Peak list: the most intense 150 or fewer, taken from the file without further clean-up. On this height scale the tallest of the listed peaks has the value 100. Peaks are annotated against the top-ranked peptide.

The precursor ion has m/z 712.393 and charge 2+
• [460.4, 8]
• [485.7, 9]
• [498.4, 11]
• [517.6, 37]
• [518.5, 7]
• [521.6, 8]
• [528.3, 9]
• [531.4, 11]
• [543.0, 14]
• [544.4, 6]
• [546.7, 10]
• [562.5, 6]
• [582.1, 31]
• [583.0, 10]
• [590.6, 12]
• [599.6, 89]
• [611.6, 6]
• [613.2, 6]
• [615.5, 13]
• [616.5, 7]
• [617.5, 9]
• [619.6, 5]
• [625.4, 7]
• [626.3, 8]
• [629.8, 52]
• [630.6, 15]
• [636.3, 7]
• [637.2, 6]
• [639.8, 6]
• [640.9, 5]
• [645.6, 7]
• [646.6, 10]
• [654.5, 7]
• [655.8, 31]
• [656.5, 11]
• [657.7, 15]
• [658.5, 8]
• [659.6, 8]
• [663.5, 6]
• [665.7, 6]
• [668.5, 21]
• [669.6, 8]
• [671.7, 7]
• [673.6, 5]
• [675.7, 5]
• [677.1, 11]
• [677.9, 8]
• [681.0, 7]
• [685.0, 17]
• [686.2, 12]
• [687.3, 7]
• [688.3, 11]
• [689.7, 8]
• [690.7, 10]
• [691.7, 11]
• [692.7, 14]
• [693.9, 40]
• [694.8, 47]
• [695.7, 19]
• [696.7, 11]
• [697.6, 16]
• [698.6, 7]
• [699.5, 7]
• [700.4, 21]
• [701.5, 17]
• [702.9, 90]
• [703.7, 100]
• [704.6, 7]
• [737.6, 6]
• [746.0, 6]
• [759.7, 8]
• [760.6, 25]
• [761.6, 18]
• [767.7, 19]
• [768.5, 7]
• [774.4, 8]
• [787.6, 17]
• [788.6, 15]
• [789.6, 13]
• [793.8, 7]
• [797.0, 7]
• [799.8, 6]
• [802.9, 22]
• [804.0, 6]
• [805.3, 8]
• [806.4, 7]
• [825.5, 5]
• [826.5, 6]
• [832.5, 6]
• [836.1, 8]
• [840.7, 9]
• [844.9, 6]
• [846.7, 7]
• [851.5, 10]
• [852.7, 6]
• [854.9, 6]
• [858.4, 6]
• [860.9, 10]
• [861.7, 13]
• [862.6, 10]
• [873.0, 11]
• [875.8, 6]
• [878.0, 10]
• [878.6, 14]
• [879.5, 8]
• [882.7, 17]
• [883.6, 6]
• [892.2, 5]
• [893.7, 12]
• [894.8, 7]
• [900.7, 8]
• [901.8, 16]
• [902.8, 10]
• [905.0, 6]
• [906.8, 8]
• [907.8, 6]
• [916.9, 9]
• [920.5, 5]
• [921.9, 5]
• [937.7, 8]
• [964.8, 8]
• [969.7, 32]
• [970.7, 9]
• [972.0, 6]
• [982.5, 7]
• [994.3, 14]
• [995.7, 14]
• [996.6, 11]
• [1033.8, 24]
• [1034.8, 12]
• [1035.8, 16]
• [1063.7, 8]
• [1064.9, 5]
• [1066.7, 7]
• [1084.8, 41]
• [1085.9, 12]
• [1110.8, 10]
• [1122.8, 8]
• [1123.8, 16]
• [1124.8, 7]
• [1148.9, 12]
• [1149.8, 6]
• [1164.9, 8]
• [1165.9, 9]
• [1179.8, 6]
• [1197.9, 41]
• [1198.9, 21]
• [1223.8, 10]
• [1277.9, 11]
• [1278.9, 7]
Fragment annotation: 460.4 is y4 | 531.4 is y5 +A | 668.5 is y6 +H | 767.7 is y7 +V | 882.7 is y8 +D | 969.7 is y9 +S | 485.7 is y9²⁺ | 1084.8 is y10 +D | 543.0 is y10²⁺ | 1197.9 is y11 +L | 599.6 is y11²⁺ | 893.7 is b8 | 1035.8 is b10 +AA | 1148.9 is b11 +L | 1277.9 is b12 +E | 1066.7 is y10-H2O | 1179.8 is y11-H2O | 703.7 is parent-H2O²⁺ | 669.6 is y6+i | 768.5 is y7+i | 883.6 is y8+i | 894.8 is b8+i | 970.7 is y9+i | 1085.9 is y10+i | 1149.8 is b11+i | 1198.9 is y11+i | 1278.9 is b12+i
Candidate peptides:
1) ILLDSDVHAALEK (confidence 0.99)
Theoretical neutral mass: 1422.7718 Da; Matched intensity: 28%; Protein match: assimilatory sulfite reductase (ferredoxin) (SELMODRAFT_96060, D8RKE3); Position in protein: 576-588; Organism: Selaginella moellendorffii

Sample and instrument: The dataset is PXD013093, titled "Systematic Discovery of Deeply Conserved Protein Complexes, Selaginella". The sample is from Selaginella moellendorffii. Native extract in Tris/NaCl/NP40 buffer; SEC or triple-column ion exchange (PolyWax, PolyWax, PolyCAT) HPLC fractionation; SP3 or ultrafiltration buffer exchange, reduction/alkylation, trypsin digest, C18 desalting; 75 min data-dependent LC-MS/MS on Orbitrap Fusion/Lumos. Sample details: run type: fraction series; material: green tissue; extract: native protein extract, size exclusion chromatography; fraction: SEC fraction 26. Protein digestion was performed with trypsin. For these measurements the instrument was Orbitrap Fusion Lumos. Fragment masses are of low resolution, good to about 0.5 m/z.